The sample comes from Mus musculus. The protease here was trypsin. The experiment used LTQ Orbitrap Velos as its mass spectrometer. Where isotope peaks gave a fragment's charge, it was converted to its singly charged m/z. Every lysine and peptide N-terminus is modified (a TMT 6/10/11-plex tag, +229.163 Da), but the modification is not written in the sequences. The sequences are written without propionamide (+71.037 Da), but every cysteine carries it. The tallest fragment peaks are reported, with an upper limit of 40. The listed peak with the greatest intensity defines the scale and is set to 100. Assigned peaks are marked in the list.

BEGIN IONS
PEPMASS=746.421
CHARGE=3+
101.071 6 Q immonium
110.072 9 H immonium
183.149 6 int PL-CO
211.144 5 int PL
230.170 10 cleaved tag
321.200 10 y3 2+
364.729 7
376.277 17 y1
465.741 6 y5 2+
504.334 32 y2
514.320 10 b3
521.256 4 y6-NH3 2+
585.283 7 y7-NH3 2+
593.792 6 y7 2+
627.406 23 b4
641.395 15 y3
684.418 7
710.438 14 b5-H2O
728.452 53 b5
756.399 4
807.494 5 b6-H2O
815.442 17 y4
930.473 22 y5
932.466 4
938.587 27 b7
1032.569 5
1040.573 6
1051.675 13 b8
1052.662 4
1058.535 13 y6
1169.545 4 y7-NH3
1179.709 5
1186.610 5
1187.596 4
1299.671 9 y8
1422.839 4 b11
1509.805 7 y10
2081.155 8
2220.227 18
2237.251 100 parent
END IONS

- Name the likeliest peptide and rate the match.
  GNILTPLLQQDCHQK
Confidence: 0.99
Alternative assignments: none close

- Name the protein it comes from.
  CD81 antigen (Cd81, P35762), residues 179 to 193.

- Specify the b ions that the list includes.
  b3, b4, b5, b7, b8 and b11.

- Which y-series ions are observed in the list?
  y1, y2, y3, y4, y5, y6, y7, y8 and y10.